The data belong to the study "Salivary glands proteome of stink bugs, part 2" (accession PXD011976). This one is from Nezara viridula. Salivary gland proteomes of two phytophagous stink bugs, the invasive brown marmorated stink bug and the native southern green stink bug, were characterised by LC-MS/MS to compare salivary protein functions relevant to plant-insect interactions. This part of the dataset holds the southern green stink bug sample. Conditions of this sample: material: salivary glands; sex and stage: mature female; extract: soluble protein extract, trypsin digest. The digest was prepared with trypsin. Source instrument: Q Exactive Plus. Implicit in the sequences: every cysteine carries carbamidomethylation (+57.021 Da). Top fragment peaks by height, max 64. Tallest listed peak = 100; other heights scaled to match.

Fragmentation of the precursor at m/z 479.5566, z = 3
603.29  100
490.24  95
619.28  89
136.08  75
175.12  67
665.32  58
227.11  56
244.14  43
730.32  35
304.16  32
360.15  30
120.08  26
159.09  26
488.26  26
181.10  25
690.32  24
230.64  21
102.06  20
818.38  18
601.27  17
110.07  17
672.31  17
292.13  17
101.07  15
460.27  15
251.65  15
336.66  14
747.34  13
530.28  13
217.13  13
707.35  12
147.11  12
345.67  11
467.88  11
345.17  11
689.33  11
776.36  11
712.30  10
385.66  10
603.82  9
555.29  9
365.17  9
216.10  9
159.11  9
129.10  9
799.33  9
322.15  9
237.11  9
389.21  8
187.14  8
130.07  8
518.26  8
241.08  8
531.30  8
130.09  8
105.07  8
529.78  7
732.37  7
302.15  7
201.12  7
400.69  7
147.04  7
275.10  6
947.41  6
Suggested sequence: SRPFDSQEWER (confident)
Modified residues: none | Formula: C62H89N19O21 | Monoisotopic mass: 1435.6480 Da | Precursor mass error: -0.0 ppm | Explained intensity: 62% | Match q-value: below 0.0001 | Protein: Phosphatidylinositol diacylglycerol-lyase (NEZAVI_LOCUS3203, A0A9P0E645) | Protein's organism: Nezara viridula | Measured neutral mass: 1435.648 Da | Order not shown by the fragments: S1-R2, P3-F4
Peak identities:
603.29  100 b5+
490.24  95 y3+
619.28  89 y4+
136.08  75 n/a
175.12  67 y1+
665.32  58 n/a
227.11  56 b2-NH3+
244.14  43 b2+
730.32  35 y5-NH3+
304.16  32 y2+
360.15  30 int(PFD)
120.08  26 F immonium
159.09  26 W immonium
488.26  26 b4+
181.10  25 n/a
690.32  24 b6+
230.64  21 n/a
102.06  20 E immonium
818.38  18 b7+
601.27  17 y4-H2O+
110.07  17 n/a
672.31  17 b6-H2O+
292.13  17 n/a
101.07  15 Q immonium
460.27  15 n/a
251.65  15 n/a
336.66  14 b6-H2O++
747.34  13 y5+
530.28  13 n/a
217.13  13 n/a
707.35  12 n/a
147.11  12 n/a
345.67  11 b6++
467.88  11 n/a
345.17  11 n/a
689.33  11 n/a
776.36  11 n/a
712.30  10 n/a
385.66  10 n/a
603.82  9 n/a
555.29  9 n/a
365.17  9 y5-H2O++
216.10  9 int(SQ)
159.11  9 n/a
129.10  9 n/a
799.33  9 n/a
322.15  9 n/a
237.11  9 y3-NH3++
389.21  8 n/a
187.14  8 n/a
130.07  8 n/a
518.26  8 n/a
241.08  8 n/a
531.30  8 n/a
130.09  8 n/a
105.07  8 n/a
529.78  7 n/a
732.37  7 n/a
302.15  7 b5++
201.12  7 n/a
400.69  7 b7-H2O++
147.04  7 n/a
275.10  6 n/a
947.41  6 b8+